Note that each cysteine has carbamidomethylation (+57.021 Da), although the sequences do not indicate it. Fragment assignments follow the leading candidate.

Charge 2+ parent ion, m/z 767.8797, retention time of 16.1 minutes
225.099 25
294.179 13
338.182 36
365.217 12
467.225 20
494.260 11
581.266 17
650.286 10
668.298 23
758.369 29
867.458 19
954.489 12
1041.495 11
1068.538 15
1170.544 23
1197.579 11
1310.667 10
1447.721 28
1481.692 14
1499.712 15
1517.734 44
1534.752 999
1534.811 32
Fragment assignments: 225.099 is b_2; 294.179 is y_2; 338.182 is b_3; 365.217 is y_3; 467.225 is b_4; 494.260 is y_4; 581.266 is b_5; 650.286 is b_6-H2O; 668.298 is b_6; 867.458 is y_7; 954.489 is y_8; 1041.495 is b_9; 1068.538 is y_9; 1170.544 is b_10; 1197.579 is y_10; 1310.667 is y_11; 1447.721 is y_12; 1534.752 is parent
Likeliest peptide: SHLENSPYLEAFK (firm)
Chemical formula: C70H103N17O22; Theoretical neutral mass: 1533.7464 Da; Error: -1.0 ppm; Matched intensity: 91%; Taxon: Akkermansia muciniphila; Precursor neutral mass: 1533.745 Da; Order taken from the database: P7-L9, F12-K13

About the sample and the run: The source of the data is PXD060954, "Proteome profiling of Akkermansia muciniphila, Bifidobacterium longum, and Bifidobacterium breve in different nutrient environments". The sample analysed here came from Akkermansia muciniphila ATCC BAA-835. The sample: strain: ATCC BAA-835; treatment: monoculture; medium: BHI base medium; material: cell pellet; time: 24 h. Protein digestion was performed with trypsin. MS/MS acquired on timsTOF Pro.